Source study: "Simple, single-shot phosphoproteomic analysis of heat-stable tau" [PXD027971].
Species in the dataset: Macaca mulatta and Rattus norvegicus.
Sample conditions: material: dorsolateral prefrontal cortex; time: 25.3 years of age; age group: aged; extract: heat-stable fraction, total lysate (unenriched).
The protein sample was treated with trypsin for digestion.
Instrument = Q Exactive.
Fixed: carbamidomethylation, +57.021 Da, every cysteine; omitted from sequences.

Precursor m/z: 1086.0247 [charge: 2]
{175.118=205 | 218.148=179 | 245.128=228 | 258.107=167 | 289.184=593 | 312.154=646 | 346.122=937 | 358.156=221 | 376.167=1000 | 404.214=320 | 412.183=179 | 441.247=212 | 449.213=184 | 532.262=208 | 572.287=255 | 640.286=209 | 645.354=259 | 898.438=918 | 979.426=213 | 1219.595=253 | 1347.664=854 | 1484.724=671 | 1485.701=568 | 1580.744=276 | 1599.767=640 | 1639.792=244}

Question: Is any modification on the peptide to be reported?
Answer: Yes, it is modified: deamidation on N6.

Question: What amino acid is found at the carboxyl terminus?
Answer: It is lysine (K).

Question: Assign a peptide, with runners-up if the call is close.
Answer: MPFPVN(deam)HGASSEGTLLQDAAK - fairly confident, 95%

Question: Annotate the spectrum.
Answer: 218.148 -> y2, 245.128 -> int PF, 258.107 -> int DAA, 289.184 -> y3, 312.154 -> int PVN(deam), 358.156 -> b3-H2O, 376.167 -> b3, 404.214 -> y4, 441.247 -> int PFPV, 449.213 -> int PVN(deam)H, 532.262 -> y5, 572.287 -> b5, 645.354 -> y6, 898.438 -> y18++, 1219.595 -> y12, 1347.664 -> y14, 1484.724 -> y15, 1599.767 -> y16

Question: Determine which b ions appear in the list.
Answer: b3 and b5.

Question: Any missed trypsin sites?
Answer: No site was missed.

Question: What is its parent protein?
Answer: Ubiquitin carboxyl-terminal hydrolase (UCHL1, A0A1D5RBB0, Macaca mulatta), residues 299 to 319; it is shared, with other genes numbering 1.

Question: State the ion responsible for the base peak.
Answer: m/z 376.167 corresponds to b3, i.e. the first 3 residues (MPF), charge 1+.